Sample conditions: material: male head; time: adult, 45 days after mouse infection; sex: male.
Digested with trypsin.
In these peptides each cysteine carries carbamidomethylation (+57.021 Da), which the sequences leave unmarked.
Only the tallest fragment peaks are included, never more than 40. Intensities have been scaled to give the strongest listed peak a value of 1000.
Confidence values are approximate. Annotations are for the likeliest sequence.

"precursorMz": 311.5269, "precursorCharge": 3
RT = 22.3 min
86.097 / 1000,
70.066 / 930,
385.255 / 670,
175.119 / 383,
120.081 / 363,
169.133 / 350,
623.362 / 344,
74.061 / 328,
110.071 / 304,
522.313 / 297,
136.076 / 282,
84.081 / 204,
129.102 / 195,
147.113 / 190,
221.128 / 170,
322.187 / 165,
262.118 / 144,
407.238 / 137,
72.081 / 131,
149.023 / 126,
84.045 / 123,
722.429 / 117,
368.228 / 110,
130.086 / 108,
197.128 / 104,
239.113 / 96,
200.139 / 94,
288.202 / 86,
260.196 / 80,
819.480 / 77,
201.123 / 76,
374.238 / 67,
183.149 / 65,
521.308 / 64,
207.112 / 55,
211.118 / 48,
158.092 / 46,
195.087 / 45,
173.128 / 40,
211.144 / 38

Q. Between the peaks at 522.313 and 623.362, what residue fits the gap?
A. The step is 101.049; threonine (T) has residue mass 101.048 and matches it.

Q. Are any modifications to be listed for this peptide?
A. Modifications to report: none.

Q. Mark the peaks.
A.
m/z 70.066: imm. P
m/z 72.081: imm. V
m/z 74.061: imm. T
m/z 86.097: imm. L/I
m/z 110.071: imm. H
m/z 158.092: y1-NH3
m/z 169.133: PV-CO internal
m/z 173.128: VT-CO internal
m/z 175.119: y1
m/z 183.149: a2
m/z 197.128: PV internal
m/z 201.123: VT internal
m/z 211.118: TH-CO internal
m/z 211.144: b2
m/z 239.113: TH internal
m/z 288.202: y2
m/z 368.228: y3-NH3
m/z 385.255: y3
m/z 522.313: y4
m/z 623.362: y5
m/z 722.429: y6
m/z 819.480: y7

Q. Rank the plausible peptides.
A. LPVTHPIR - 99%

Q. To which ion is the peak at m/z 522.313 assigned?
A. What appears at m/z 522.313 is y4, namely the last 4 residues (HPIR), charge 1+.

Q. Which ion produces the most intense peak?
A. The signal at m/z 86.097 is annotated imm. L/I: the immonium ion of leucine or isoleucine.

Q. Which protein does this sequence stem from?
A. 14-3-3 epsilon 2 (Q95W36), residues 163 to 170.

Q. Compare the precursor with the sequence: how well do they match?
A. Expected m/z 311.5274; deviation -1.6 ppm.